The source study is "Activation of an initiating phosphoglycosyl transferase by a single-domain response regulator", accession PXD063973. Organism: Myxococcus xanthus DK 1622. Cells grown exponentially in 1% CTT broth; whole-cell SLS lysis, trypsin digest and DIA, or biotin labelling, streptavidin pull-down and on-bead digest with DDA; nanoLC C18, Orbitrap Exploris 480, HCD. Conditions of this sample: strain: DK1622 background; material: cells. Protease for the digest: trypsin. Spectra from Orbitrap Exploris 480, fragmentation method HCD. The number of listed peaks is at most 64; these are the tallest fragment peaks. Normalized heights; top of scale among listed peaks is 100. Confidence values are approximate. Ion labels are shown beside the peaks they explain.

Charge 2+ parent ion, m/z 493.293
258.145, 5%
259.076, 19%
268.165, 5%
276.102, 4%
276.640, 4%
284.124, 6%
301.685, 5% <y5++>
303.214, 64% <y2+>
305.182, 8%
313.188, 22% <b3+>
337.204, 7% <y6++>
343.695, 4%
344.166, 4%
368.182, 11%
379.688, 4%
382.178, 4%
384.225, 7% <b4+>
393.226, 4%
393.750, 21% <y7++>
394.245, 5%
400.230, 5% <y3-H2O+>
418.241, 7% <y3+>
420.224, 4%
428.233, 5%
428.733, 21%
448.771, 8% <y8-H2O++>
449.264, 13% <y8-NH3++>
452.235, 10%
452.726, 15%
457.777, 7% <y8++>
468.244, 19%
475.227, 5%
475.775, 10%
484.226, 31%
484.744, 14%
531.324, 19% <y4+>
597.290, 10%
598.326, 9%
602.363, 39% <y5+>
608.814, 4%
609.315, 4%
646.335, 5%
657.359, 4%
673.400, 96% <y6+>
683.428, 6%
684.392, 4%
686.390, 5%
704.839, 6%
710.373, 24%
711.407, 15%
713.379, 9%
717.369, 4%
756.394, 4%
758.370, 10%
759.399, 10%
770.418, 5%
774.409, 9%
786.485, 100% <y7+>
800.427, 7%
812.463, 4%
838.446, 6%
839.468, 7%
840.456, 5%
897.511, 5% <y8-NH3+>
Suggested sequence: AQIAALDKR
Confidence: near certain, 99%
Modifications: none
Cleavages seen: 7 of 8
Protein match: Uncharacterized protein (MXAN_3517, Q1D6L2)
Position in protein: 62-70
Taxon: Myxococcus xanthus
Neutral mass: 984.571 Da
Order not fixed by the main ion series: K8-R9